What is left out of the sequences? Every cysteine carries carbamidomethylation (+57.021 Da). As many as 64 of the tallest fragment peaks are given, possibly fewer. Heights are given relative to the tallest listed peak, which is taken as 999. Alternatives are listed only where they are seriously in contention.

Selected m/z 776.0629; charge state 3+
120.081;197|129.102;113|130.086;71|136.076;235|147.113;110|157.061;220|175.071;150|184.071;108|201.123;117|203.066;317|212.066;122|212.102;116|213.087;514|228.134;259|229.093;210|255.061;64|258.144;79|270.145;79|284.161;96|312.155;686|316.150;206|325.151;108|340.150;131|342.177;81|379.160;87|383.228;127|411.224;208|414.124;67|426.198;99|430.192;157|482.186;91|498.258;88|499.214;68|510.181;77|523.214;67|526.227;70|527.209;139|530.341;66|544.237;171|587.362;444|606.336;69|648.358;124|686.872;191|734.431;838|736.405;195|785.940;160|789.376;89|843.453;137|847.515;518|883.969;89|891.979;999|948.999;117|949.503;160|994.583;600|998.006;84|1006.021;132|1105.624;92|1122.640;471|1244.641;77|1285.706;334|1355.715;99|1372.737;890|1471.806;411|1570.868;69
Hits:
- SDINNPDVVSYQFIFGRVQK: 99%
Modifications: none
Calculated monoisotopic mass: 2325.1753 Da
Error: -3.6 ppm
Intensity explained: 84%
Bonds covered: 16 of 19
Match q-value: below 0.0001
Measured neutral mass: 2325.167 Da
Labelled peaks:
891.979,y15²⁺
1372.737,y11
734.431,y6
312.155,int(PDV)
994.583,y8
847.515,y7
213.087,int(PD)
1122.640,y9
587.362,y5
1471.806,y12
1285.706,y10
203.066,b2
228.134,int(IN)
136.076,imm Y
229.093,int(NN)
411.224,int(PDVV)
316.150,b3
120.081,imm F
736.405,y12²⁺
686.872,y11²⁺
544.237,b5
785.940,y13²⁺
949.503,y16²⁺ M+1
430.192,b4
175.071,a2
527.209,b5-NH3
843.453,y14²⁺
1006.021,y17²⁺
948.999,y16²⁺
212.102,int(NP)
129.102,y1-H2O
147.113,y1
426.198,int(NPDV)
1355.715,y11-NH3
1105.624,y9-NH3
498.258,int(PDVVS)
379.160,int(SYQ)
342.177,int(INN)
258.144,y2-NH3
130.086,y1-NH3
526.227,b5-H2O
1570.868,y13
530.341,y4

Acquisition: The proteins had been digested by trypsin. Spectra from Orbitrap Exploris 480, fragmentation method HCD.